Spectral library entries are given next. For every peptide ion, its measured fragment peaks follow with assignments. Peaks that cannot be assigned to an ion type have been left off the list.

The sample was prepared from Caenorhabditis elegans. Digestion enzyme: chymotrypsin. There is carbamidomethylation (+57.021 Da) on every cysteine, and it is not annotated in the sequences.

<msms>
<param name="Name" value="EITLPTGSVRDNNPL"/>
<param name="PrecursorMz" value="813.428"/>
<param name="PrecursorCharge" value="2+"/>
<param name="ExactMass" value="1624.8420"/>
<moz>171.113 199.108 215.139 225.123 229.155 243.134 326.171 344.182 439.255 585.298 728.368 954.469 971.490 1054.531 1072.539 1169.589 1265.650 1282.675 1369.706 1379.688 1383.721 1397.702</moz>
<i>0.02 0.02 0.17 0.06 0.12 0.11 0.21 0.10 0.02 0.02 0.02 0.01 0.08 0.01 0.10 1.00 0.01 0.05 0.03 0.01 0.08 0.04</i>
<label>"internal PT-28" "internal PT" "a2" "b2-18" "y2" "b2" "b3-18" "b3" "b4-18" "y11^2" "y6" "y9-17" "y9" "y10-18" "y10" "y11" "b12-18" "y12" "a13" "b13-18" "y13" "b13"</label>
</msms>
Conf.: near certain

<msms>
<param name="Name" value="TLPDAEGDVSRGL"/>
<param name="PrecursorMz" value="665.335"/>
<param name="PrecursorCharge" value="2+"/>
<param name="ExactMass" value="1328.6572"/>
<moz>187.144 189.123 215.138 294.181 432.256 531.325 549.267 646.356 703.373 832.416 880.404 903.454 1018.481 1115.534</moz>
<i>0.49 0.91 0.21 0.18 0.10 0.25 0.12 0.07 0.49 0.29 0.10 0.57 0.56 1.00</i>
<label>"a2" "y2" "b2" "b3-18" "y4" "y5" "y11-18^2" "y6" "y7" "y8" "b9-18" "y9" "y10" "y11"</label>
</msms>
Conf.: near certain

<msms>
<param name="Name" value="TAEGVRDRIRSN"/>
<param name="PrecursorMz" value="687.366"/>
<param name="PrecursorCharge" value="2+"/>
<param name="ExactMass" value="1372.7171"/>
<moz>145.098 173.092 489.277 628.352 645.380 729.354 743.381 760.407 1054.589 1072.600 1136.630 1154.641 1223.664</moz>
<i>0.20 0.34 0.10 0.26 0.54 1.00 0.21 0.12 0.37 0.27 0.46 0.84 0.64</i>
<label>"a2" "b2" "y4" "y5-17" "y5" "b7" "y6-17" "y6" "y9-18" "y9" "b10-18" "b10" "b11-18"</label>
</msms>
Conf.: near certain

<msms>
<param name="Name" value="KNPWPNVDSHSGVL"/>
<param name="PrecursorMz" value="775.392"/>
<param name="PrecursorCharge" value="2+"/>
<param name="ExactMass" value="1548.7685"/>
<moz>159.092 226.118 243.145 311.172 322.188 323.171 340.198 381.190 398.182 426.199 494.274 498.283 509.251 512.283 513.231 526.278 588.286 594.308 599.316 631.798 650.291 660.311 696.330 714.341 813.407 927.449 951.467 1006.497 1021.482 1024.506 1038.504 1175.558 1210.590 1289.616 1307.637</moz>
<i>0.20 0.29 0.23 0.10 0.04 0.09 0.04 0.04 0.21 0.17 0.04 0.13 0.08 0.18 0.07 0.13 0.06 0.04 0.16 0.04 0.22 0.06 0.05 0.13 0.10 0.08 0.07 0.24 0.05 1.00 0.06 0.07 0.09 0.04 0.37</i>
<label>"imm(W)" "b2-17" "b2" "internal PNV" "b3-18" "b3-17" "b3" "internal PWP" "internal NPW" "internal PNVD" "y5-18" "a4" "b4-17" "y5" "internal PNVDS" "b4" "b10^2" "internal PWPNV" "y6" "b11^2" "internal PNVDSH" "b12^2" "y7-18" "y7" "y8" "y9" "b8" "y10-18" "b9-17" "y10" "b9" "b10" "y11" "y12-18" "y12"</label>
</msms>
Conf.: near certain